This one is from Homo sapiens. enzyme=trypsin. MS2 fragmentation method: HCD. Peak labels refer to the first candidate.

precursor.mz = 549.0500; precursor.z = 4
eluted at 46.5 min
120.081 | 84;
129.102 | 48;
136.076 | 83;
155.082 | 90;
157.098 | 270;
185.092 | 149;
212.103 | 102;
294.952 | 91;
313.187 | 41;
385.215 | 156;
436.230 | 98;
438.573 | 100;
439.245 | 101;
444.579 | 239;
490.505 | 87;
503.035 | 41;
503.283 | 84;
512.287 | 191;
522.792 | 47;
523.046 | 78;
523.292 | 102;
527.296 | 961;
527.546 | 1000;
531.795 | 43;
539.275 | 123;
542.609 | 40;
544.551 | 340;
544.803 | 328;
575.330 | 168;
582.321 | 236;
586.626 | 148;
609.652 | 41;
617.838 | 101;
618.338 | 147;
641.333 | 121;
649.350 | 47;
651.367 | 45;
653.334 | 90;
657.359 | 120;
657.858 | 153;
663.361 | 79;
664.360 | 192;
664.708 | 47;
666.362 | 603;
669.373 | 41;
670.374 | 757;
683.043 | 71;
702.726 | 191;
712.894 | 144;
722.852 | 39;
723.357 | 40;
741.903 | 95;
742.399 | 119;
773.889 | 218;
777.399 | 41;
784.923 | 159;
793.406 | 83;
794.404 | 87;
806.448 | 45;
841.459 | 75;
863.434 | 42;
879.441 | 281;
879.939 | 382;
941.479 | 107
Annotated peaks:
- y4, 512.287
- y5²⁺, 313.187
- y7²⁺, 385.215
- y13²⁺, 741.903
- y15³⁺, 575.330
- y16³⁺, 618.338
- y17³⁺, 651.367
- y18³⁺, 670.374
- y18⁴⁺, 503.035
- y19³⁺, 702.726
- y19⁴⁺, 527.296
- b2, 185.092
- b13²⁺, 712.894
- b15²⁺, 784.923
- b16²⁺, 841.459
- b19³⁺, 683.043
- y1-H2O, 129.102
- a2, 157.098
- parent-H2O⁴⁺, 544.551
- parent-NH3⁴⁺, 544.803
- y18⁴⁺+i, 503.283
- y19⁴⁺+i, 527.546
- y13²⁺+i, 742.399
Peptide: SPGVEIKSLRELDSGLEVHK (very likely)
Mods: none; Error: -4.2 ppm; Matched intensity: 53%; Protein: BTB/POZ domain-containing protein KCTD3 (KCTD3, Q9Y597); Protein positions: 711-730; Protein's organism: Homo sapiens; Observed mass: 2192.171 Da; Residues the ladder does not order: I6-K7, S8-D13, S14-G15, E17-H19